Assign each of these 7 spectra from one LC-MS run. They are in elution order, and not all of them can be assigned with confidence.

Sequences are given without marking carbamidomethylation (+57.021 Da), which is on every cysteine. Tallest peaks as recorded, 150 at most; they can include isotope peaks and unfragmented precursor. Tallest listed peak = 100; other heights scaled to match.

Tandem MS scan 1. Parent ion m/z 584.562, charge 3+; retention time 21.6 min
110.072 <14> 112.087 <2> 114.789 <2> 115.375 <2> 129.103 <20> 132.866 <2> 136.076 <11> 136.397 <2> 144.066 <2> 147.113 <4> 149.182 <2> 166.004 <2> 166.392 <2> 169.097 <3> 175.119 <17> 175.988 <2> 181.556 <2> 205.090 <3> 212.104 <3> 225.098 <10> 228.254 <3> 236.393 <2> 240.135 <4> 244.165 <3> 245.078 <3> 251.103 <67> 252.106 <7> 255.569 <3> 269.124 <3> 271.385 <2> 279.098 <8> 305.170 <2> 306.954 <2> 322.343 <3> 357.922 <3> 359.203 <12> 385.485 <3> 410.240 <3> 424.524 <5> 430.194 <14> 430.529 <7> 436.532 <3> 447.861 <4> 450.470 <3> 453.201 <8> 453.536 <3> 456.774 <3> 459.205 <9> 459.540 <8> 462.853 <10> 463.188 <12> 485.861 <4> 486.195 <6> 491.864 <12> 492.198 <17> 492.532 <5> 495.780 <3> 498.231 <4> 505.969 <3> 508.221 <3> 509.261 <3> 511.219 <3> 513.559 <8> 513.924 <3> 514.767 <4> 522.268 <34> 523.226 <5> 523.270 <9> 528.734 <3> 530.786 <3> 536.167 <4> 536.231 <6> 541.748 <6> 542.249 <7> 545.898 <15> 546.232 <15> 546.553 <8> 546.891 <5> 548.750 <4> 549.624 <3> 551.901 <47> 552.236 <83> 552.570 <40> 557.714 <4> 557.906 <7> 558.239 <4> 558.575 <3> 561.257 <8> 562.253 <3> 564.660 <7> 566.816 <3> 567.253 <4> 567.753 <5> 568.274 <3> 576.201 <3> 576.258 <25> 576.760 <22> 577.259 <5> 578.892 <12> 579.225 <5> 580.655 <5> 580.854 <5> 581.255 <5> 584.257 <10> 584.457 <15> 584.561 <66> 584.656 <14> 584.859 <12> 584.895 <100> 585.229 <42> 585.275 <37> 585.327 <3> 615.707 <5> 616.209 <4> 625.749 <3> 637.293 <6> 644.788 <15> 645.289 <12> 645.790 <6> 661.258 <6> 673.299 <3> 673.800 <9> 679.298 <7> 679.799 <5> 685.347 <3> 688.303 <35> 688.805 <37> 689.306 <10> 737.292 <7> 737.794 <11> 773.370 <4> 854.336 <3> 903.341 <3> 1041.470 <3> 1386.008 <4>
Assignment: DYSHS[Phospho]SSRDDYPSR, very high
Theoretical neutral mass: 1750.6584 Da
Intensity explained: 62%
Annotation: 584.90 [p(3+)+i], 552.24 [p-H3PO4(3+)+i], 251.10 [a2], 584.56 [p(3+)], 551.90 [p-H3PO4(3+)], 585.23 [p(3+)+2i], 552.57 [p-H3PO4(3+)+2i], 688.81 [y12-H3PO4(2+)+i], 688.30 [y12-H3PO4(2+)], 522.27 [y4], 576.26 [y10-H3PO4(2+)], 576.76 [y10-H3PO4(2+)+i], 175.12 [y1], 492.20 [y12(3+)+i], 644.79 [y11-H3PO4(2+)], 110.07 [imm H], 645.29 [y11-H3PO4(2+)+i], 463.19 [y11(3+)+i], 359.20 [y3], 491.86 [y12(3+)], 737.79 [y12(2+)+i], 136.08 [imm Y], 689.31 [y12-H3PO4(2+)+2i], 462.85 [y11(3+)], 523.27 [y4+i], 279.10 [b2], 737.29 [y12(2+)], 542.25 [y9(2+)+i], 252.11 [a2+i], 541.75 [y9(2+)], 637.29 [y5], 645.79 [y11-H3PO4(2+)+2i], 577.26 [y10-H3PO4(2+)+2i], 615.71 [b10(2+)], 492.53 [y12(3+)+2i], 616.21 [b10(2+)+i], 498.23 [y8(2+)], 112.09 [imm R-NH3]

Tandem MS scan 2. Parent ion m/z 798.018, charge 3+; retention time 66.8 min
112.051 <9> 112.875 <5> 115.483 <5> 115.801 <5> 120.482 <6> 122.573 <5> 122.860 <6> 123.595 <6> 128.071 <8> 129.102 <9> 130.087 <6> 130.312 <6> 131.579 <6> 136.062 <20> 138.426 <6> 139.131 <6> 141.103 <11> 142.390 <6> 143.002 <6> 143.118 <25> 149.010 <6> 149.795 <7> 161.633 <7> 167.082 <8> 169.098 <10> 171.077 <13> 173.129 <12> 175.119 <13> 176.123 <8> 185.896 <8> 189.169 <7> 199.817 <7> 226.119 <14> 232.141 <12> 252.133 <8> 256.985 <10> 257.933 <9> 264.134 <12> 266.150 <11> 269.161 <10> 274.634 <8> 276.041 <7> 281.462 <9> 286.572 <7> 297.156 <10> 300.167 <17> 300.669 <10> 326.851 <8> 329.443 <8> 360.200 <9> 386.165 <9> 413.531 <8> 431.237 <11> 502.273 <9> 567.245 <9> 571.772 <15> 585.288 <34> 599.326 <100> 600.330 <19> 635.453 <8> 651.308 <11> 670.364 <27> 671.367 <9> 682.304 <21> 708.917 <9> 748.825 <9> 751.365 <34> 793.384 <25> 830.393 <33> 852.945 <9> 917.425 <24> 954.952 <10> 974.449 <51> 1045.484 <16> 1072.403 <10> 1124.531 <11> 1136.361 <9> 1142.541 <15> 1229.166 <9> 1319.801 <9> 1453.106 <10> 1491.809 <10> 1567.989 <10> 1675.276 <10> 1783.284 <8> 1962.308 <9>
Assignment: STAGS[Phospho]PPAAAGSGTGPAGSCAPAAGAGR, moderate or S[Phospho]TAGSPPAAAGSGTGPAGSCAPAAGAGR, very low or ST[Phospho]AGSPPAAAGSGTGPAGSCAPAAGAGR, very low
Protein match: Glucocorticoid-induced transcript 1 protein (Glcci1, Q8K3I9)
Organism: Mus musculus
Annotation under the best match: 599.33 [y7], 974.45 [y11], 830.39 [y9], 670.36 [y8], 793.38 [b10-H3PO4], 917.43 [y10], 600.33 [y7+i], 300.17 [y7(2+)], 1045.48 [y12], 571.77 [y13(2+)], 1142.54 [y13], 226.12 [internal GPA], 175.12 [y1], 171.08 [b2-H2O], 232.14 [y2], 141.10 [internal PA-CO], 266.15 [internal PPA], 431.24 [y5], 651.31 [b8-H3PO4], 1124.53 [y13-H2O], 169.10 [internal PA], 954.95 [y23(2+)], 300.67 [y7(2+)+i], 297.16 [internal PAAG], 502.27 [y6], 360.20 [y4], 671.37 [y8+i], 386.17 [b5-H3PO4]

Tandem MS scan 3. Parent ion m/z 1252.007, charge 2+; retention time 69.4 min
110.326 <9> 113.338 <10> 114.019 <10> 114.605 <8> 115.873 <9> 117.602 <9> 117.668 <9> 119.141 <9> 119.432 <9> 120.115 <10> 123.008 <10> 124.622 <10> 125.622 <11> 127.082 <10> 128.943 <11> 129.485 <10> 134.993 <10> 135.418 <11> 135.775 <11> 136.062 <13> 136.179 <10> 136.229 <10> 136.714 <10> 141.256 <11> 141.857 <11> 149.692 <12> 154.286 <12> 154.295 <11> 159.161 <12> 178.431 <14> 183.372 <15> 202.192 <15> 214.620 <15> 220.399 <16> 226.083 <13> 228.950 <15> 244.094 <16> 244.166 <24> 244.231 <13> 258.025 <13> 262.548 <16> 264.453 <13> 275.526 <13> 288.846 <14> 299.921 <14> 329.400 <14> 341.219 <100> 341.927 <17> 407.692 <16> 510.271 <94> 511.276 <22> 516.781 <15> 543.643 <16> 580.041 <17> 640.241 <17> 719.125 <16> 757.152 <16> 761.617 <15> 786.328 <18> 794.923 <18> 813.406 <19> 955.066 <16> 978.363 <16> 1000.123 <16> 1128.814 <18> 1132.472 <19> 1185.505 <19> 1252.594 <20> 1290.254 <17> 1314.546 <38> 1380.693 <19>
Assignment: QDTSSEGVSTVEDQNDSDST[Phospho]PPK, very low or QDTSSEGVSTVEDQNDS[Phospho]DSTPPK, very low or QDTSSEGVSTVEDQNDSDS[Phospho]TPPK, very low
Annotation under the best match: 341.22 [y3], 1314.55 [y12-H3PO4], 244.17 [y2], 1185.51 [y11-H3PO4], 786.33 [b8-H2O], 244.09 [b2], 226.08 [b2-H2O]

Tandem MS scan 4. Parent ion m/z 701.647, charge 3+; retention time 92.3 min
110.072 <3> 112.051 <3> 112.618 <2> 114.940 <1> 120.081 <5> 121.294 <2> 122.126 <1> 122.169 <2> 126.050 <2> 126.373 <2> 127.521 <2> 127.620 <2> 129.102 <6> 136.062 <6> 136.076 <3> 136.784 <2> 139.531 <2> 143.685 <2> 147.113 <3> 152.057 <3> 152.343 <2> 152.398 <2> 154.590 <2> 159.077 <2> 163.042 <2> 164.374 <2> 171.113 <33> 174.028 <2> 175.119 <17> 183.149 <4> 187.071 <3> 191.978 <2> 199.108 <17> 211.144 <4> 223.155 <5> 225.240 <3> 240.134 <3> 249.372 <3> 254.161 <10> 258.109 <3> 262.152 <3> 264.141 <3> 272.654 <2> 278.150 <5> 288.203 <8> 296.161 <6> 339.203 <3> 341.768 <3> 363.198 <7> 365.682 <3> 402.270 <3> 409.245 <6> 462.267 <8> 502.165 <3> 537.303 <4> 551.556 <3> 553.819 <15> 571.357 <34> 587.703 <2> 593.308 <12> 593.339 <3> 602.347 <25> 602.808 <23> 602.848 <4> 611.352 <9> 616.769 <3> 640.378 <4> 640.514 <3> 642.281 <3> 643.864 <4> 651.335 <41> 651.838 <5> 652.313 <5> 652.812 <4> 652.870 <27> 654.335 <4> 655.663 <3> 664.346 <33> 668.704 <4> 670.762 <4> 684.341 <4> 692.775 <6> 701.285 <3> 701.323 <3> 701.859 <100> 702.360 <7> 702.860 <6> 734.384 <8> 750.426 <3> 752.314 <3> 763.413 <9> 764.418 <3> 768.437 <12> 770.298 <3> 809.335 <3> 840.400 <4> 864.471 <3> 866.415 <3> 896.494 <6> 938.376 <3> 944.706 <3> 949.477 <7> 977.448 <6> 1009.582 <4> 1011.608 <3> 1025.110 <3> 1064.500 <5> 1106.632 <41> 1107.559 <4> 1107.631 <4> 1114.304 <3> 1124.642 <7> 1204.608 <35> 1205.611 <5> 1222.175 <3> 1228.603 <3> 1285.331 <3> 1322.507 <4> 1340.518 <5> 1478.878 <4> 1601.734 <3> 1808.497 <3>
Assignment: RPAS[Phospho]PYGETDGEVAMVTSR, high
Theoretical neutral mass: 2101.9140 Da
Intensity explained: 17%
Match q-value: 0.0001
Protein match: Transcription factor SOX-5 (Sox5, P35710)
Organism: Mus musculus
Annotation: 664.35 [y6], 175.12 [y1], 593.31 [y5], 254.16 [b2], 763.41 [y7], 462.27 [y4], 363.20 [y3], 949.48 [y9], 1064.50 [y10], 1340.52 [b12], 670.76 [b12(2+)], 840.40 [b8-H3PO4], 654.34 [b6-H3PO4], 1322.51 [b12-H2O], 262.15 [y2], 764.42 [y7+i], 136.08 [imm Y], 752.31 [b6], 938.38 [b8], 809.34 [b7], 154.59 [b3-NH3(2+)]

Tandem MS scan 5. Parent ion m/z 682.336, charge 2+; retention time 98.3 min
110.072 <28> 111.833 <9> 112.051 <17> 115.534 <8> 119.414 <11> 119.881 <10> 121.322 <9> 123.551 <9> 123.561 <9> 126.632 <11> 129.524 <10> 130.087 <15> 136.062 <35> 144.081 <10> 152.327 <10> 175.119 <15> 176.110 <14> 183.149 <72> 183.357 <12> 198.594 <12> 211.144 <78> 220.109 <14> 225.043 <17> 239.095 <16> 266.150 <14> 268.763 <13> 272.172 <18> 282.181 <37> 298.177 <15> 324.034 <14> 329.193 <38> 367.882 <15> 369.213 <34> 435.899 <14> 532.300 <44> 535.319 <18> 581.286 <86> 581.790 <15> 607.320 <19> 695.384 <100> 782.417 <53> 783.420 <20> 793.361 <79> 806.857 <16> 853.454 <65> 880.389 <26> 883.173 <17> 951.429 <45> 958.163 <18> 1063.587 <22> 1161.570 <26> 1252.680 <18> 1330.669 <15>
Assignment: TTPLASPSLS[Phospho]PGR, high or TTPLASPS[Phospho]LSPGR, very low
Theoretical neutral mass: 1362.6544 Da
Intensity explained: 64%
Protein match: Protein ELYS (Ahctf1, Q8CJF7)
Organism: Mus musculus
Annotation under the best match: 695.38 [y7-H3PO4], 581.29 [y11(2+)], 793.36 [y7], 211.14 [internal PL], 183.15 [internal PL-CO], 853.45 [y9-H3PO4], 782.42 [y8-H3PO4], 951.43 [y9], 532.30 [y11-H3PO4(2+)], 329.19 [y3], 282.18 [internal PLA], 369.21 [internal PLAS], 1161.57 [y11], 880.39 [y8], 1063.59 [y11-H3PO4], 783.42 [y8-H3PO4+i], 298.18 [internal PSL], 581.79 [y11(2+)+i], 175.12 [y1]

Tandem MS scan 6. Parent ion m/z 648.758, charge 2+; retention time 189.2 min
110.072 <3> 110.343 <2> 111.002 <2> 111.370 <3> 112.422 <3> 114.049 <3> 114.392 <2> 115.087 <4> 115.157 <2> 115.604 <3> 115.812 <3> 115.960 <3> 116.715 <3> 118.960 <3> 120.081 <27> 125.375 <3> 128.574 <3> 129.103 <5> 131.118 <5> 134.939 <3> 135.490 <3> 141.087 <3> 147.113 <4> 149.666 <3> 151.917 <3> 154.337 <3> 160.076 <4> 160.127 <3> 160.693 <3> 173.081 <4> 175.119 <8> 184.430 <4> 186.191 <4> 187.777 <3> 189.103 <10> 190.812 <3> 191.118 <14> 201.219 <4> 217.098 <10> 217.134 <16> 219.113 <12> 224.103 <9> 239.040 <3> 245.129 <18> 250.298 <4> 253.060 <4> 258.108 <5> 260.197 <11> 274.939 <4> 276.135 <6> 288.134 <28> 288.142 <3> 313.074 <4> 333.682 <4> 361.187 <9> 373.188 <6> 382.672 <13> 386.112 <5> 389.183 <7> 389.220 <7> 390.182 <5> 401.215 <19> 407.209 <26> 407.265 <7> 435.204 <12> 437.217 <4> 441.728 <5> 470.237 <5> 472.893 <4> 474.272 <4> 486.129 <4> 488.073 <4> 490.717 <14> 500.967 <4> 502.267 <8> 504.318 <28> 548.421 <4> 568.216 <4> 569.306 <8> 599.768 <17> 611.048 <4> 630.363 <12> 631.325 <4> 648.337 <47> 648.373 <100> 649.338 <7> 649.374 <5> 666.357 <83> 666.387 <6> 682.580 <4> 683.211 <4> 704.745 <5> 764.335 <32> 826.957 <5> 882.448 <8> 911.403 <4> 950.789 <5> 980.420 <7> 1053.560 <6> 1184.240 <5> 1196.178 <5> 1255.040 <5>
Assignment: AFS[Phospho]FPVS[Phospho]PER, very high
Theoretical neutral mass: 1295.4989 Da
Intensity explained: 39%
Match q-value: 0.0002
Protein match: Dapper homolog 3 (Dact3, Q0PHV7)
Organism: Mus musculus
Annotation: 666.36 [y6-H3PO4], 764.34 [y6], 288.13 [b3-H3PO4], 120.08 [imm F], 401.22 [y3], 245.13 [internal FP], 599.77 [p-H3PO4(2+)], 217.13 [internal FP-CO], 191.12 [a2], 490.72 [y8-H3PO4(2+)], 382.67 [y6(2+)], 435.20 [b4-H3PO4], 219.11 [b2], 569.31 [y5-H3PO4], 175.12 [y1], 980.42 [y8-H3PO4], 386.11 [b3], 470.24 [y4-H3PO4], 333.68 [y6-H3PO4(2+)], 631.33 [b6-H3PO4], 568.22 [y4], 911.40 [y7]

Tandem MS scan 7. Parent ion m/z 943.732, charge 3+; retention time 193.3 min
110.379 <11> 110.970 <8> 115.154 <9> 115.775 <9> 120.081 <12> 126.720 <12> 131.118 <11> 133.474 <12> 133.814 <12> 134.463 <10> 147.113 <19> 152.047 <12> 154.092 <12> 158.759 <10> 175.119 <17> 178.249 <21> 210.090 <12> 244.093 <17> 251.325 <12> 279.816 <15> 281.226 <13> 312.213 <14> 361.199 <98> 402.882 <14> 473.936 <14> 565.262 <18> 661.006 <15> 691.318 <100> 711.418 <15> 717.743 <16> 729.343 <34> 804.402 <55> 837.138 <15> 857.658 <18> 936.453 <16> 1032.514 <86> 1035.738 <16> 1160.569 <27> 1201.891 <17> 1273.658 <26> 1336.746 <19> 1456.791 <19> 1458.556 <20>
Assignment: KEEENVDS[Phospho]DDEGELQDLLSQDWR, high
Theoretical neutral mass: 2828.1662 Da
Intensity explained: 51%
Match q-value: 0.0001
Annotation: 691.32 [y5], 361.20 [y2], 1032.51 [y8], 804.40 [y6], 729.34 [b6], 1160.57 [y9], 1273.66 [y10], 1458.56 [b13-H3PO4], 244.09 [internal EN], 175.12 [y1]

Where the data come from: Material from Mus musculus was analysed. The sample: material: cerebellar neural progenitor cells (primary culture); extract: phosphopeptides. Enzymatic digestion was performed using trypsin. Spectra were acquired on LTQ Orbitrap Elite.